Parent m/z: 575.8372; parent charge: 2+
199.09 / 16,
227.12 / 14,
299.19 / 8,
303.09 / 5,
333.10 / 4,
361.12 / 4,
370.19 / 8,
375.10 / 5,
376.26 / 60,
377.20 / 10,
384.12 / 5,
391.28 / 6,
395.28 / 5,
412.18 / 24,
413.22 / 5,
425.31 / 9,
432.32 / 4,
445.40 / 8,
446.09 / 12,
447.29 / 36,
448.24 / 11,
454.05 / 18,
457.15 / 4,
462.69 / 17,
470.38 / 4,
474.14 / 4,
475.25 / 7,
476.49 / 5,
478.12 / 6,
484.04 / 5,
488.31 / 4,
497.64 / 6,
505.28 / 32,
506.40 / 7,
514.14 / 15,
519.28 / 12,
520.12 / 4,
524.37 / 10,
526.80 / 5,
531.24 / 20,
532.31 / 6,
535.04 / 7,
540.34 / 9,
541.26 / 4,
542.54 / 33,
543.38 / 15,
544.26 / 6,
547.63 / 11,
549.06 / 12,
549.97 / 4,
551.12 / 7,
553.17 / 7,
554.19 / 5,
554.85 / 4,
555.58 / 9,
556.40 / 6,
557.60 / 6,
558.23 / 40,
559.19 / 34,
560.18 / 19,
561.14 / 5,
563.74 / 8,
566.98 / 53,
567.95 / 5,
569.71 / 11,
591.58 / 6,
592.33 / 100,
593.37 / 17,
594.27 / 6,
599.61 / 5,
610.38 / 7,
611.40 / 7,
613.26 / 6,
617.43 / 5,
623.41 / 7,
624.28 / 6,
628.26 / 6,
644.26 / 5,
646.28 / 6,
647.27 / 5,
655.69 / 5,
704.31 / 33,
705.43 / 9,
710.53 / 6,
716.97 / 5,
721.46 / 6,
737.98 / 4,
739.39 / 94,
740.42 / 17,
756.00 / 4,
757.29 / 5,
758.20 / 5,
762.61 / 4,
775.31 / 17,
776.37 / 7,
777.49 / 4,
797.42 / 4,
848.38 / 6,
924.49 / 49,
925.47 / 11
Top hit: LLGQFSEK(+229.16) - secure
Modifications: a TMT 6/10/11-plex tag on K8
Molecular formula: C50[13C]4H88N11[15N]O15
Mass error: +0.2 ppm
Share of listed intensity explained: 48%
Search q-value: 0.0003
From protein: Biliverdin reductase A (BLVRA, P53004)
Position in protein: 262-269
Observed mass: 1149.660 Da
Order not fixed by the main ion series: G3-Q4
Annotated peaks: 376.26 = y1, 505.28 = y2, 592.33 = y3, 739.39 = y4, 370.19 = y4²⁺, 924.49 = y6, 462.69 = y6²⁺, 519.28 = y7²⁺, 227.12 = b2, 412.18 = b4, 646.28 = b6, 775.31 = b7, 488.31 = y2-NH3, 721.46 = y4-H2O, 425.31 = y5-H2O²⁺, 395.28 = b4-NH3, 628.26 = b6-H2O, 757.29 = b7-H2O, 199.09 = a2, 566.98 = p-H2O²⁺, 377.20 = y1 isotope, 413.22 = b4 isotope, 506.40 = y2 isotope, 593.37 = y3 isotope, 740.42 = y4 isotope, 776.37 = b7 isotope, 925.47 = y6 isotope

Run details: Source species: Homo sapiens. Conditions of this sample: strain: SH-SY5Y; material: cell lysate; extract: streptavidin enrichment of probe-labelled proteins. Proteolytic enzyme: trypsin. MS instrument: Orbitrap Fusion Lumos | fragmentation: CID. Fragment tolerance: 0.5 m/z.